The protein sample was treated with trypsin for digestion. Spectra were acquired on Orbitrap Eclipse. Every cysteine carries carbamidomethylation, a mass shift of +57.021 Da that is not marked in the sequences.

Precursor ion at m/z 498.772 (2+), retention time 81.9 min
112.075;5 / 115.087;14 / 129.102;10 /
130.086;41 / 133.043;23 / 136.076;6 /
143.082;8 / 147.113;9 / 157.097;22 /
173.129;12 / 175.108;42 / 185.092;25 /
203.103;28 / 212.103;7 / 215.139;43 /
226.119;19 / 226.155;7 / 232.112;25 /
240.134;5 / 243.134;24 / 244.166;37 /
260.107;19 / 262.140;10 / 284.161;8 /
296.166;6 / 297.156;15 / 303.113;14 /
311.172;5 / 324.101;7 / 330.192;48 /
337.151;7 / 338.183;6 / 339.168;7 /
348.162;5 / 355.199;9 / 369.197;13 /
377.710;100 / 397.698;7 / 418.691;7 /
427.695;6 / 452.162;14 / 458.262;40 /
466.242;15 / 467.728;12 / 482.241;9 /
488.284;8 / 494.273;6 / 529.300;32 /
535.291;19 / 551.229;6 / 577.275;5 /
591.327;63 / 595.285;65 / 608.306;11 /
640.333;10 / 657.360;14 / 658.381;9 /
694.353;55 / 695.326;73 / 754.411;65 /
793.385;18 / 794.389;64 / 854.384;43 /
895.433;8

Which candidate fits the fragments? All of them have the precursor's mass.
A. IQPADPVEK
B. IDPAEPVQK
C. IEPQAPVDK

The answer is IEPQAPVDK, option C. Tally of matched b and y ions: 1 for A, 1 for B and 8 for C.

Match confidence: 0.99
Assigned peaks: 129.102 y1-H2O | 130.086 y1-NH3 | 147.113 y1 | 215.139 a2 | 243.134 b2 | 262.140 y2 | 297.156 internal PQA | 369.197 y7-NH3²⁺ | 377.710 y7²⁺ | 458.262 y4 | 529.300 y5 | 608.306 internal PQAPVD | 640.333 y6-NH3 | 657.360 y6 | 754.411 y7
Another precursor seems to contribute: AACVEQYR, charge 2, m/z 498.73; its peaks: 143.082 b2 | 303.113 b3 | 338.183 y2 | 466.242 y3 | 595.285 y4 | 694.353 y5 | 854.384 y6